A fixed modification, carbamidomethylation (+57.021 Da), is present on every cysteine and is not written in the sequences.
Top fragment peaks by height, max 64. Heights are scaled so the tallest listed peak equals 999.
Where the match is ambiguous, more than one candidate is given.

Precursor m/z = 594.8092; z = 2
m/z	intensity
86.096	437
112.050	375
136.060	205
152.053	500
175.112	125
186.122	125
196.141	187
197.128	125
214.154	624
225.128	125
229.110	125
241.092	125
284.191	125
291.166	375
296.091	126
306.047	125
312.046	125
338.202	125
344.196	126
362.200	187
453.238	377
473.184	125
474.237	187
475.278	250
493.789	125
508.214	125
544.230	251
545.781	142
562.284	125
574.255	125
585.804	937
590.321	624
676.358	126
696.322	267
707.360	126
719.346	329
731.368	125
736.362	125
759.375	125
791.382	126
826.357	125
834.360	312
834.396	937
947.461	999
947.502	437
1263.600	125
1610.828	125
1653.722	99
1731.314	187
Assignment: QIIDEDLASGK (prob. 99%)
Theoretical neutral mass: 1187.6034 Da; Error: +0.4 ppm; Matched intensity: 54%; Backbone bonds with an ion: 6 of 10; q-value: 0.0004; Species: Escherichia coli
Ion assignments:
86.096	437	imm(L/I)
112.050	375	?
136.060	205	?
152.053	500	?
175.112	125	?
186.122	125	y2-18
196.141	187	?
197.128	125	?
214.154	624	a2
225.128	125	?
229.110	125	?
241.092	125	?
284.191	125	?
291.166	375	y3
296.091	126	?
306.047	125	?
312.046	125	?
338.202	125	b3-17
344.196	126	y4-18
362.200	187	y4
453.238	377	b4-17
473.184	125	internal IDED
474.237	187	y9^2
475.278	250	?
493.789	125	?
508.214	125	?
544.230	251	?
545.781	142	?
562.284	125	?
574.255	125	?
585.804	937	prec-18^2
590.321	624	y6
676.358	126	?
696.322	267	b6-18
707.360	126	?
719.346	329	y7
731.368	125	?
736.362	125	?
759.375	125	?
791.382	126	?
826.357	125	?
834.360	312	?
834.396	937	y8
947.461	999	y9
947.502	437	?
1263.600	125	?
1610.828	125	?
1653.722	99	?
1731.314	187	?

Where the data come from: Material from Escherichia coli was analysed. Conditions of this sample: extract: phosphopeptide enrichment. Digestion enzyme: trypsin. Instrument: TripleTOF 5600.